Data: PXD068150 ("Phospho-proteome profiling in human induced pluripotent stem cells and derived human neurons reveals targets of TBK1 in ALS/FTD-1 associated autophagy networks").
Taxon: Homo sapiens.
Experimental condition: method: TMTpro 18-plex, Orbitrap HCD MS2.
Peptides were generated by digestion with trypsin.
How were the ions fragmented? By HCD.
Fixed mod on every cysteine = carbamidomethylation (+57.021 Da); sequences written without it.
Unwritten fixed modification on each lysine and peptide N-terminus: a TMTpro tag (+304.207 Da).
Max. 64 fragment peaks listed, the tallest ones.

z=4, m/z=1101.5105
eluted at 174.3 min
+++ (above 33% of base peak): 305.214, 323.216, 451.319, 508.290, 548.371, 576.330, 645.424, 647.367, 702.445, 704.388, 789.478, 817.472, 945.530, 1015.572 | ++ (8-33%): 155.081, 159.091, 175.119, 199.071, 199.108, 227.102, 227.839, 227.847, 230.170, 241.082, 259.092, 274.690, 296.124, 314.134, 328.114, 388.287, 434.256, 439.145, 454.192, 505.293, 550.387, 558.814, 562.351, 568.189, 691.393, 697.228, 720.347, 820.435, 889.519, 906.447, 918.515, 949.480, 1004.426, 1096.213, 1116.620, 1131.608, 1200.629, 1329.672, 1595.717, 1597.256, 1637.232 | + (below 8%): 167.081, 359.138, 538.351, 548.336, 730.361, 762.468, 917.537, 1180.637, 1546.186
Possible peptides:
  EAAAGIQWS(ph)EEET(ph)EDEEEEKEVTPESGPPK - probable
PTMs: phosphorylation on S9 and phosphorylation on T13
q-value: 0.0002
Source protein: 28S rRNA (cytosine(4447)-C(5))-methyltransferase (NOP2, P46087)
Protein's organism: Homo sapiens
Matched peaks:
ion	m/z
internal GP	155.081
immonium W	159.091
internal TP	199.108
internal PE	227.102
internal EE-H2O	241.082
internal EE	259.092
y2^2	274.690
internal PES-H2O	296.124
tag ion	305.214
internal PES	314.134
y3^2	323.216
b1	434.256
y1	451.319
b2	505.293
y7^2	508.290
a3	548.336
y2	548.371
y8^2	558.814
internal EK	562.351
b3	576.330
y3	645.424
b4	647.367
internal EEK	691.393
y4	702.445
b5	704.388
internal KEVT	762.468
y5	789.478
b6	817.472
internal EEEK	820.435
a7	917.537
y6	918.515
b7	945.530
y7	1015.572
y8	1116.620
b8	1131.608
b9-H3PO4	1200.629
b10-H3PO4	1329.672